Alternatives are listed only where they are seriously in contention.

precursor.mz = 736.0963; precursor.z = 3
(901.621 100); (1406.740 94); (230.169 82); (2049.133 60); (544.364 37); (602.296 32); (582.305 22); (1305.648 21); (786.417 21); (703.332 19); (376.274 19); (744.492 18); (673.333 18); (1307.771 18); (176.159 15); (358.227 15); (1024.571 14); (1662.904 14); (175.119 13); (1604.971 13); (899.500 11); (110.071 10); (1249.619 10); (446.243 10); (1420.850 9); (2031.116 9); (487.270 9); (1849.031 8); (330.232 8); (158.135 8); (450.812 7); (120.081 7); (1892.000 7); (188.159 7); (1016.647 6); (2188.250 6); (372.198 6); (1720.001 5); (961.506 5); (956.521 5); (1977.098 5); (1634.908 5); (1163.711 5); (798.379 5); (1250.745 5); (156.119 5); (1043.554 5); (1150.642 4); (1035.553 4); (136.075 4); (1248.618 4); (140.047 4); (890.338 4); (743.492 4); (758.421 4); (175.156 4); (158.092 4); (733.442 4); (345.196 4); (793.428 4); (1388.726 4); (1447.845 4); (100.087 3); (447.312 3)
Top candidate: [+229.1629]-QEDALLGSFDK[+229.1629]PAK[+229.1629] (prob. 0.99)
Mods: a TMT 6/10/11-plex tag on the N-terminus, a TMT 6/10/11-plex tag on K11 and a TMT 6/10/11-plex tag on K14; Chemical formula: C91[13C]12H167N20[15N]3O29; Calculated mass: 2205.2614 Da; Explained intensity: 54%; Bond coverage: 13 of 13; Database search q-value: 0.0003; Observed mass: 2205.267 Da; Order taken from the database: none
Explained peaks: 120.081 -> imm F | 230.169 -> cleaved tag | 330.232 -> a1 | 358.227 -> b1 | 376.274 -> y1 | 447.312 -> y2 | 487.270 -> b2 | 544.364 -> y3 | 602.296 -> b3 | 673.333 -> b4 | 758.421 -> a5 | 786.417 -> b5 | 899.500 -> b6 | 901.621 -> y4 | 956.521 -> b7 | 1016.647 -> y5 | 1043.554 -> b8 | 1163.711 -> y6 | 1250.745 -> y7 | 1305.648 -> b10 | 1307.771 -> y8 | 1420.850 -> y9 | 1604.971 -> y11 | 1634.908 -> a11 | 1662.904 -> b11 | 1720.001 -> y12 | 1849.031 -> y13

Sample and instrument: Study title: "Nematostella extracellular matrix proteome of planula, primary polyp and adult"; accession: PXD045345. Sample source (organism): Nematostella vectensis. Experimental condition: material: decellularized mesoglea (extracellular matrix). Peptides were produced with trypsin as the protease. MS instrument: Q Exactive.